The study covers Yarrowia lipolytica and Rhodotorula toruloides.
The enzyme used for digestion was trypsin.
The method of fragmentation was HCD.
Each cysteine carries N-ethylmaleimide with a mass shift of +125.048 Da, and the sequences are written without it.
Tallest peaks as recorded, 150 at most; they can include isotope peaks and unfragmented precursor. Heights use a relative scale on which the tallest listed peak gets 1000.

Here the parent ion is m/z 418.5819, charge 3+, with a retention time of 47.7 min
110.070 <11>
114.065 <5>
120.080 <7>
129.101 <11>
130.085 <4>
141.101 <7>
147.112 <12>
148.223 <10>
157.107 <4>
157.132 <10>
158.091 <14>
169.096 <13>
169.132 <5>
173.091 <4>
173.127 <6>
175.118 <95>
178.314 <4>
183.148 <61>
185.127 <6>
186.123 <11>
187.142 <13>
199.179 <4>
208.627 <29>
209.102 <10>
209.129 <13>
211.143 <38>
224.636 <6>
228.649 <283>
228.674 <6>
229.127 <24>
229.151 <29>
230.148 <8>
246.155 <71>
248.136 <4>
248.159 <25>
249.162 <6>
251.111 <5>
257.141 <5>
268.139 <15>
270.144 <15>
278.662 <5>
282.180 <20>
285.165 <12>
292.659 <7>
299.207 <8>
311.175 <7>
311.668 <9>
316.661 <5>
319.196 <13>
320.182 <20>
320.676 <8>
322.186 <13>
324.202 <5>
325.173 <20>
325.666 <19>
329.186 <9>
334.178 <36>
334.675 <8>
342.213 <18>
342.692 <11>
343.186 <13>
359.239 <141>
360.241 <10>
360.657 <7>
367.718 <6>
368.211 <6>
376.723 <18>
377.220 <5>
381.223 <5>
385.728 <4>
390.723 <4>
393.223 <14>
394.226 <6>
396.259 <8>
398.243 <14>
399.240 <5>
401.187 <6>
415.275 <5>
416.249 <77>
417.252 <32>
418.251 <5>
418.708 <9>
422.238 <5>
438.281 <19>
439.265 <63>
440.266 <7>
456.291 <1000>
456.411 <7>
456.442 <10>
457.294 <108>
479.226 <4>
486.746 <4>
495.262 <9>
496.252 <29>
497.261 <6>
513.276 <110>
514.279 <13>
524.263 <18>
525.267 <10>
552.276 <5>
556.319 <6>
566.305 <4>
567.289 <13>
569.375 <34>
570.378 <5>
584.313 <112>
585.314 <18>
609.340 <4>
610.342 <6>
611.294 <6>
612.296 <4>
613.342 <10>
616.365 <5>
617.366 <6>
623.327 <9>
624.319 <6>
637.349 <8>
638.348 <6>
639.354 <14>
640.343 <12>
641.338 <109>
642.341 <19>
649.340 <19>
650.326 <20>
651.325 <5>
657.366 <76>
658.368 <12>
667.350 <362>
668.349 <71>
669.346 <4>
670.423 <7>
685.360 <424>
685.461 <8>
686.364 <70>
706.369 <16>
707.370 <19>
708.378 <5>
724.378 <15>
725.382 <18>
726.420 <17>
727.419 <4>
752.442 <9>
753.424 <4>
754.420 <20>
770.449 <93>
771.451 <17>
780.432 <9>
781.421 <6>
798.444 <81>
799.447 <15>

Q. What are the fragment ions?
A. 175.118 (y1 +R) | 246.155 (y2 +A) | 359.239 (y3 +L) | 456.291 (y4 +P) | 228.649 (y4^2) | 569.375 (y5 +I) | 670.423 (y6 +T) | 285.165 (b2 +QR) | 513.276 (b4 +LD) | 257.141 (b4^2) | 584.313 (b5 +A) | 292.659 (b5^2) | 685.360 (b6 +T) | 343.186 (b6^2) | 798.444 (b7 +I) | 157.107 (y1-H2O) | 158.091 (y1-NH3) | 229.127 (y2-NH3) | 342.213 (y3-NH3) | 438.281 (y4-H2O) | 439.265 (y4-NH3) | 268.139 (b2-NH3) | 381.223 (b3-NH3) | 495.262 (b4-H2O) | 496.252 (b4-NH3) | 248.136 (b4-H2O^2) | 566.305 (b5-H2O) | 567.289 (b5-NH3) | 667.350 (b6-H2O) | 334.178 (b6-H2O^2) | 780.432 (b7-H2O) | 781.421 (b7-NH3) | 390.723 (b7-H2O^2) | 556.319 (a5) | 657.366 (a6) | 770.449 (a7) | 173.091 (int. AT) | 183.148 (int. IP-CO) | 211.143 (int. IP) | 282.180 (int. PLA) | 229.151 (y4^2 iso1) | 360.241 (y3 iso1) | 440.266 (y4-NH3 iso1) | 457.294 (y4 iso1) | 514.279 (b4 iso1) | 570.378 (y5 iso1) | 585.314 (b5 iso1) | 658.368 (a6 iso1) | 668.349 (b6-H2O iso1) | 686.364 (b6 iso1) | 771.451 (a7 iso1) | 799.447 (b7 iso1)

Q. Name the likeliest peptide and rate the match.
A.
1. QRLDATIPLAR | 0.99
Likely interfering peptide: LAHAMLSIPATK, charge 3, m/z 418.24; its peaks: 147.112 (y1) | 185.127 (b2) | 248.159 (y2) | 319.196 (y3) | 322.186 (b3) | 393.223 (b4) | 416.249 (y4) | 524.263 (b5) | 616.365 (y6) | 637.349 (b6) | 724.378 (b7)